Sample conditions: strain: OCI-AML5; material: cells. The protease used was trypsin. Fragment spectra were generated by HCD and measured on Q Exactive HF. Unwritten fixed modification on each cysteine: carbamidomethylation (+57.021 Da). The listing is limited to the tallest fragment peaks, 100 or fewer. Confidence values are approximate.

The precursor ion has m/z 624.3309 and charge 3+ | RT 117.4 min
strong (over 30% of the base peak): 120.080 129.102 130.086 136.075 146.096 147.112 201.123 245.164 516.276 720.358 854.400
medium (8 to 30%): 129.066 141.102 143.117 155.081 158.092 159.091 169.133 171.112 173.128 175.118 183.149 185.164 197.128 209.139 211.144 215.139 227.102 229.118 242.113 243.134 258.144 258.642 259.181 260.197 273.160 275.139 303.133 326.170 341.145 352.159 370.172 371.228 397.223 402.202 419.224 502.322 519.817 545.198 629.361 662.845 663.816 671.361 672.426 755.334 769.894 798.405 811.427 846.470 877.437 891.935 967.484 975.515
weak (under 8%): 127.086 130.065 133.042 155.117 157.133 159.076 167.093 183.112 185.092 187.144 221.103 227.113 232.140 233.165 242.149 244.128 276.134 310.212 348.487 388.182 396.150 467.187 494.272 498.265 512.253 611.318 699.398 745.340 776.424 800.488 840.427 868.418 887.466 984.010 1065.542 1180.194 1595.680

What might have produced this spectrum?
VPIWDQDIQFLPGSQK [very high, 99%]

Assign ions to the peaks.
120.080	imm. F
129.102	y1-H2O
130.086	y1-NH3
147.112	y1
159.091	imm. W
169.133	a2
197.128	b2
242.113	int(PGS)
258.144	y2-NH3
258.642	y5^2
310.212	b3
370.172	int(PGSQ)
397.223	int(PIW)
402.202	y4-NH3
419.224	y4
498.265	y5-H2O
512.253	int(PIWD)
516.276	y5
545.198	int(WDQD)
611.318	b5
629.361	y6
755.334	int(PIWDQD)
776.424	y7
854.400	b7
887.466	y8-NH3
967.484	b8
Probable co-eluting peptide: IVSRPEELREDDVGTGAGLLEIK/4 at m/z 624.84, with y2 260.197, y4 502.322, y6 672.426, y8 800.488, b7 811.427